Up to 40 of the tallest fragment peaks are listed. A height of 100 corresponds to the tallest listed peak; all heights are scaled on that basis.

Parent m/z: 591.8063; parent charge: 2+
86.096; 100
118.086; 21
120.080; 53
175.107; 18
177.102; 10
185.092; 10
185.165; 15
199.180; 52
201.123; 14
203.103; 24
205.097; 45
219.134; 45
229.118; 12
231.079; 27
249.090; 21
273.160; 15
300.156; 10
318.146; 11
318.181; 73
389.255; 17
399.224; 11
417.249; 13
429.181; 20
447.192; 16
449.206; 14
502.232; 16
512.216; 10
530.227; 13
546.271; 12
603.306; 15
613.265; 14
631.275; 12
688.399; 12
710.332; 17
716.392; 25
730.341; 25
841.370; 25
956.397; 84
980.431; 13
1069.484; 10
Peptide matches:
1) FGIVEGLM[Oxidation]TTV | secure, 99%
Calculated mass: 1181.6002 Da | Mass error: -1.8 ppm | Matched intensity: 64% | Backbone bonds with an ion: 7 of 10 | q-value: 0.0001 | Residues whose order the peaks leave open: F1-G2, E5-G6, M8-T9
Labelled peaks:
86.096,imm. L/I
118.086,y1
120.080,imm. F
175.107,internal-TT-CO
177.102,a2
185.092,internal-TT-H2O
201.123,y2-H2O
203.103,internal-TT
205.097,b2
219.134,y2
229.118,internal-VE
231.079,internal-M[Oxidation]T-H2O
249.090,internal-M[Oxidation]T
300.156,internal-EGL
318.146,internal-GLM[Oxidation]
318.181,b3
389.255,a4
399.224,internal-GIVE
417.249,b4
447.192,internal-EGLM[Oxidation]
449.206,y4-H2O
603.306,b6
688.399,a7
716.392,b7

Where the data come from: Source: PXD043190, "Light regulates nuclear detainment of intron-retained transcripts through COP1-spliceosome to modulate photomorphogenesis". The sample was obtained from Arabidopsis thaliana. Conditions of this sample: genotype: DCS3 overexpression (HA tag); treatment: immunoprecipitation bait DCS3 (HA tag). Enzyme used for proteolysis: trypsin. Fragmentation by HCD; spectra measured on Orbitrap Fusion.